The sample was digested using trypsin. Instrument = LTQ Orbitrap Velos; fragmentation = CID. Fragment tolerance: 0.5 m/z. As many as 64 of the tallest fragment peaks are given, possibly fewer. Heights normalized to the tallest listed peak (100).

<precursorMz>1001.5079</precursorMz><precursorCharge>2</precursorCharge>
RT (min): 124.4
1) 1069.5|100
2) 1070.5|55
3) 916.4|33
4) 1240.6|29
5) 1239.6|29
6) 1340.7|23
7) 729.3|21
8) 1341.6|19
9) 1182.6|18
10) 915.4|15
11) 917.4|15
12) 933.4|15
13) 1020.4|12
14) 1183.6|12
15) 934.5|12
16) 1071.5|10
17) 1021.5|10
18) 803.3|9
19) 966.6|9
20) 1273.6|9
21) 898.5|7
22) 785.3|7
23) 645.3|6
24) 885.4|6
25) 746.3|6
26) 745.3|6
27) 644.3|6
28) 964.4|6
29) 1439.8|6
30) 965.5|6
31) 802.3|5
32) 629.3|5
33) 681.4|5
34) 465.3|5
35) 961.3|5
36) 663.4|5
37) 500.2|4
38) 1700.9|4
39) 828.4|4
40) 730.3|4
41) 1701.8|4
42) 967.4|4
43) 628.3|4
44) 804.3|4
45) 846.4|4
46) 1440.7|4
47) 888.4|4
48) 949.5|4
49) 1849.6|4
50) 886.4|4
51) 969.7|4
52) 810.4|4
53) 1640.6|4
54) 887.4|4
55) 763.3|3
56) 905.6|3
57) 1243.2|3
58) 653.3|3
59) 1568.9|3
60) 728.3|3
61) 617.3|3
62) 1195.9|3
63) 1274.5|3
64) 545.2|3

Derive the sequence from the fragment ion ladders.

A neutral mass of 2001.001 Da follows from the precursor at m/z 1001.5079 with charge 2+.

Reading from the C-terminal end, the y series starts at water plus a proton (19.018):
y? 465.3: +446.3 = a gap that this step does not resolve
y? 628.3: +163.0 = Y
y? 729.3: +101.0 = T
y? 828.4: +99.1 = V
y? 885.4: +57.0 = G
y? 1069.5: +184.1 = possibly A + L/I, or P + S (order not shown)
y? 1182.6: +113.1 = L/I
y? 1239.6: +57.0 = G
y? 1340.7: +101.1 = T
y? 1439.8: +99.1 = V
y? 1568.9: +129.1 = E
Subtract the last y ion from the whole peptide (MH+): 433.1 = a gap that this step does not resolve

b series, reading in from the N-terminus, initial value a proton (1.007):
b? 763.3: +762.3 = a gap that this step does not resolve
b? 933.4: +170.1 = possibly A + V, or G + L/I (order not shown)
b? 1020.4: +87.0 = S
b? 1273.6: +253.2 = possibly P + R (order not shown)

Across the two ladders, b 1020.4 to the complement of y 885.4: 97.2 = P

That gives {433.1}EVTGLSPGVTY{446.3}; these steps do not settle the rest. Read L as L or I.

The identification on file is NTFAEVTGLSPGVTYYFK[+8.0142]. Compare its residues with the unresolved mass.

433.1 = NTFA (calculated 433.196)
446.3 = YFK[+8.0142] (calculated 446.241)
The peptide's calculated mass is 2000.997 Da.

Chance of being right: 99%
Fragment matches:
- y3, 465.3
- b5-H2O, 545.2
- y4, 628.3
- b6-H2O, 644.3
- b6-NH3, 645.3
- y5, 729.3
- y5+i, 730.3
- b7-H2O, 745.3
- b7-NH3, 746.3
- b7, 763.3
- b8-H2O, 802.3
- b8-NH3, 803.3
- b8-NH3+i, 804.3
- y6-H2O, 810.4
- y6, 828.4
- y7, 885.4
- y7+i, 886.4
- b9-H2O, 915.4
- b9-NH3, 916.4
- b9-NH3+i, 917.4
- b9, 933.4
- y8-H2O, 964.4
- b10, 1020.4
- b10+i, 1021.5
- y9, 1069.5
- y9+i, 1070.5
- y10, 1182.6
- y10+i, 1183.6
- y11, 1239.6
- b13, 1273.6
- b13+i, 1274.5
- y12, 1340.7
- y12+i, 1341.6
- y13, 1439.8
- y13+i, 1440.7
- y14, 1568.9